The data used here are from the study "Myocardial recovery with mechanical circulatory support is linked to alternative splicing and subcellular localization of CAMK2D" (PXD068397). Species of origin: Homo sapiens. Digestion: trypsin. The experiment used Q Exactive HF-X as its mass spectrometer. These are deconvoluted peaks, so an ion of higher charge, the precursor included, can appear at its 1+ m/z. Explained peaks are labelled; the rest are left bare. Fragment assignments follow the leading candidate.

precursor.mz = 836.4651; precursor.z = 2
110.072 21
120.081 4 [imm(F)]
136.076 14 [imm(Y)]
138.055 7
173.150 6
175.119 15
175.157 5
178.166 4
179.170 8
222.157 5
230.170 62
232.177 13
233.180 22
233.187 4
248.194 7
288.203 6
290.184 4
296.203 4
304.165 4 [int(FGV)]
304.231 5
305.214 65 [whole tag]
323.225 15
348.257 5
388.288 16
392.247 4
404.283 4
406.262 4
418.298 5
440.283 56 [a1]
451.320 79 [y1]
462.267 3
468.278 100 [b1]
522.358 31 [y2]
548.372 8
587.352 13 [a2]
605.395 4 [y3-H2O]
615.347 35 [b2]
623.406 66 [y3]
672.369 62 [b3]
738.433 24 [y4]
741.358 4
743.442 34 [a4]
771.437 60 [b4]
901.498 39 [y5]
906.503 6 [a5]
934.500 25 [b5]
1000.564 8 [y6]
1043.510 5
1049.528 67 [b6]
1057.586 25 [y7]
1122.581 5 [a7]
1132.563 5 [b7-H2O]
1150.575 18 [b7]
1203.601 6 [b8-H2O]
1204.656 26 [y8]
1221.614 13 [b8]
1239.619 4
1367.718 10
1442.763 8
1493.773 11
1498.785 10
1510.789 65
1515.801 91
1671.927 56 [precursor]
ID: (tmtpro)-YFGVYDTAK(tmtpro)
How sure: high, 99%
Alternative assignments: none found
Calculated mass: 1670.9165 Da; Error: -0.5 ppm; Matched intensity: 67%; Bond coverage: 8 of 8; Neutral mass: 1670.916 Da; Peptide ends: one end was not made by the enzyme; Residues whose order the peaks leave open: none